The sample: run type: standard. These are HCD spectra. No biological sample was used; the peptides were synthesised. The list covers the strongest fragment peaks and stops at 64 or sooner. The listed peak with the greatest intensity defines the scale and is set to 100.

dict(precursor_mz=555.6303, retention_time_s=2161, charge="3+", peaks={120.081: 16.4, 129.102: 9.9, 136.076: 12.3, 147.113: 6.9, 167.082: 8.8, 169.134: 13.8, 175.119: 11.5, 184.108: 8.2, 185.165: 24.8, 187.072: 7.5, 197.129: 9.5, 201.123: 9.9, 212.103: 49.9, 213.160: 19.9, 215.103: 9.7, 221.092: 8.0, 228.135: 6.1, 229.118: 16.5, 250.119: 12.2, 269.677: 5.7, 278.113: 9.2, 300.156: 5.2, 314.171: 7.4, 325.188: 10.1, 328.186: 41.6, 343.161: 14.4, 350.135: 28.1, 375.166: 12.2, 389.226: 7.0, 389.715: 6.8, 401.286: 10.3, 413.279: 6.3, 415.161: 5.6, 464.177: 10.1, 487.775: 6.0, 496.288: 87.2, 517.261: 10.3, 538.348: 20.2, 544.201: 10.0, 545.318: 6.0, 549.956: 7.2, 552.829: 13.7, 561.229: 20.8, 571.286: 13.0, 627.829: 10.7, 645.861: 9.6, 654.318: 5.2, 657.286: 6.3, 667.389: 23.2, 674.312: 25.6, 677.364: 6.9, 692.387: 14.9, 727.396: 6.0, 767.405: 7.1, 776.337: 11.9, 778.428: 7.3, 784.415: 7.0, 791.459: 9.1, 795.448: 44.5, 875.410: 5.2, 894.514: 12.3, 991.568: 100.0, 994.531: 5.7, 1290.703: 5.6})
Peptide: PNYGEIPVQEHLLR
Certainty: 99%
Chemical formula: C75H117N21O22; Calculated monoisotopic mass: 1663.8682 Da; Precursor mass error: +0.5 ppm; Neutral mass: 1663.869 Da
Fragment ions: 175.119 -> y1 | 401.286 -> y3 | 538.348 -> y4 | 269.677 -> y4++ | 667.389 -> y5 | 795.448 -> y6 | 894.514 -> y7 | 991.568 -> y8 | 496.288 -> y8++ | 552.829 -> y9++ | 1290.703 -> y11 | 645.861 -> y11++ | 727.396 -> y12++ | 784.415 -> y13++ | 212.103 -> b2 | 375.166 -> b3 | 561.229 -> b5 | 674.312 -> b6 | 325.188 -> y5-H2O++ | 778.428 -> y6-NH3 | 389.226 -> y6-H2O++ | 389.715 -> y6-NH3++ | 487.775 -> y8-NH3++ | 415.161 -> b4-NH3 | 544.201 -> b5-NH3 | 657.286 -> b6-NH3 | 184.108 -> a2 | 549.956 -> precursor-NH3+++ | 169.134 -> internal PV-CO | 187.072 -> internal GE | 197.129 -> internal PV | 221.092 -> internal YG | 228.135 -> internal VQ | 250.119 -> internal NY-CO | 278.113 -> internal NY | 300.156 -> internal GEI | 350.135 -> internal YGE | 464.177 -> internal NYGE | 136.076 -> immonium Y